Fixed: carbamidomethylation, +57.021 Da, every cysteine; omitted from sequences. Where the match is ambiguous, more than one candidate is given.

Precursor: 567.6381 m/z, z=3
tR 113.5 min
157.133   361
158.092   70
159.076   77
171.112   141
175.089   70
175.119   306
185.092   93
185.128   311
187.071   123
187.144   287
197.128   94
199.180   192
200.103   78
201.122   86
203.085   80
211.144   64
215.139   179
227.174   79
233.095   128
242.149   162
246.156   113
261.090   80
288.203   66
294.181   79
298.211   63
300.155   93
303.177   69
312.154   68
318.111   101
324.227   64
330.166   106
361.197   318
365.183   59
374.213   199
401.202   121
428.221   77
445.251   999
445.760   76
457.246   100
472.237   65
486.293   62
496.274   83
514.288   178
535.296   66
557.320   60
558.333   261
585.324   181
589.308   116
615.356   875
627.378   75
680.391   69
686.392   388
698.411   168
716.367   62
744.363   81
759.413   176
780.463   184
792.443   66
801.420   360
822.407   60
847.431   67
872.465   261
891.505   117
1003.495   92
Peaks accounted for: 175.119 [y1] | 246.156 [y2] | 374.213 [y3] | 445.251 [y4] | 558.333 [y5] | 615.356 [y6] | 686.392 [y7] | 801.420 [y8] | 872.465 [y9] | 1003.495 [y10] | 185.128 [b2] | 298.211 [b3] | 514.288 [b5] | 627.378 [b6] | 698.411 [b7] | 158.092 [y1-NH3] | 428.221 [y4-NH3] | 496.274 [b5-H2O] | 680.391 [b7-H2O] | 157.133 [a2] | 486.293 [a5] | 159.076 [int(AD-CO)] | 171.112 [int(GI)] | 175.089 [int(AM-CO)] | 187.071 [int(AD)] | 187.144 [int(LT-CO)] | 197.128 [int(LT-H2O)] | 200.103 [int(AQ)] | 203.085 [int(AM)] | 215.139 [int(LT)] | 242.149 [int(AGI)] | 300.155 [int(DLA)] | 312.154 [int(LTD-H2O)] | 318.111 [int(MAD)] | 330.166 [int(LTD)] | 401.202 [int(ALTD)]
Leading candidate: LALTDLAMADAGIAQAR
Reliability: confident
Competing matches: none close
Modified residues: none | Monoisotopic mass: 1699.8927 Da | Cleavages seen: 14 of 16 | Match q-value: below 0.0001 | Protein match: Multidrug resistance efflux pump, putative (SPO0645, Q5LVQ5) | Precursor neutral mass: 1699.892 Da

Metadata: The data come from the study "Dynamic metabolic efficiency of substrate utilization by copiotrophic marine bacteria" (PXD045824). The study covers Alteromonas macleodii and Ruegeria pomeroyi DSS-3. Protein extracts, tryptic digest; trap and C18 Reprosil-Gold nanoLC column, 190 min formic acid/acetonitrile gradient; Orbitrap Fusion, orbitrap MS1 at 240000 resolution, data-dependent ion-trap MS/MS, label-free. Protein cleavage by trypsin. Mass spectrometer used: Orbitrap Fusion.